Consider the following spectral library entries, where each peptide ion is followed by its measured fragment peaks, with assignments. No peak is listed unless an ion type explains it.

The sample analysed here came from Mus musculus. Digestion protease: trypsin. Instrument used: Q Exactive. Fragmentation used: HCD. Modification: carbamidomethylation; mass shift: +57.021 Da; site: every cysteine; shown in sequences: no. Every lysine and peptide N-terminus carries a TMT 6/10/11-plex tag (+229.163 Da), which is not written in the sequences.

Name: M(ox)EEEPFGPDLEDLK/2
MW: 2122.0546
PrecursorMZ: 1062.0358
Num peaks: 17
120.081 45 immonium F
230.170 999 intact tag
376.275 410 y(1)
442.250 262 b(2)-CH4SO
489.360 667 y(2)
571.292 309 b(3)-CH4SO
604.388 138 y(3)
700.335 491 b(4)-CH4SO
733.436 40 y(4)
846.516 166 y(5)
1030.037 215 prec-CH4SO++
1030.536 312 prec-CH4SO++ 13C
1058.596 79 y(7)
1115.616 37 y(8)
1213.556 99 b(9)-CH4SO
1359.735 119 y(10)
1360.732 123 y(10) 13C
Conf.: confident